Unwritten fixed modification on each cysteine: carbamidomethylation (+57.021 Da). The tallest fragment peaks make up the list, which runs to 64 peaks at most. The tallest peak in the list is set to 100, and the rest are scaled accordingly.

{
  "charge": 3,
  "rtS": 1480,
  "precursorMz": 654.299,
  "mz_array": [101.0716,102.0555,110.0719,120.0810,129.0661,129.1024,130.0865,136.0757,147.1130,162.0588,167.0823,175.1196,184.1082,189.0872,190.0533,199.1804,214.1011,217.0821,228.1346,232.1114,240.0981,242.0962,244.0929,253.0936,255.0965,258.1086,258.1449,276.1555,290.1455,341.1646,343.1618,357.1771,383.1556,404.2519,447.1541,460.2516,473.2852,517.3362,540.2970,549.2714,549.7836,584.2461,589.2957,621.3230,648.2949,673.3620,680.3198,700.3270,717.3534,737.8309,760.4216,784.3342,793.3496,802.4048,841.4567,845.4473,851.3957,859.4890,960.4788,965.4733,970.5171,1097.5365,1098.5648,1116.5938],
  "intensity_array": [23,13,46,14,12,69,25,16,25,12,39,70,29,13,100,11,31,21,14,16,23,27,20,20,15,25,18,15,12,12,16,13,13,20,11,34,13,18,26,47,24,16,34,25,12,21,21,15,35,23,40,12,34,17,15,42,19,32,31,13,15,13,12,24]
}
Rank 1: QMVQDFDHDKQEAVDR [high, 99%]
Elemental formula: C81H125N25O30S
Backbone bonds with an ion: 11 of 15
Protein match: Centrosomal protein of 152 kDa (CEP152, O94986)
Residues: 658-673
Annotation: 101.0716 is a1 | 102.0555 is immonium E | 110.0719 is immonium H | 120.0810 is immonium F | 175.1196 is y1 | 232.1114 is a2 | 242.0962 is b2-H2O | 290.1455 is y2 | 341.1646 is b3-H2O | 343.1618 is int. VQD | 460.2516 is y4 | 549.2714 is y9 2+ | 584.2461 is b5-H2O | 589.2957 is y5 | 648.2949 is prec-H2O 3+ | 680.3198 is y11 2+ | 700.3270 is y6-NH3 | 717.3534 is y6 | 737.8309 is y12 2+ | 793.3496 is y13-NH3 2+ | 845.4473 is y7 | 851.3957 is y14 2+ | 960.4788 is y8 | 1097.5365 is y9

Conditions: This sample is of Homo sapiens origin. The study identifies the protein content of purified human centrosomes. Two independently prepared centrosome fractions were analysed by nanoLC-MS/MS and their protein contents compared. Sample conditions: material: purified centrosomes; extract: centrosome fraction; method: nanoLC-MS/MS, Q Exactive. The peptides result from digestion with trypsin. Precursor fragmentation: HCD.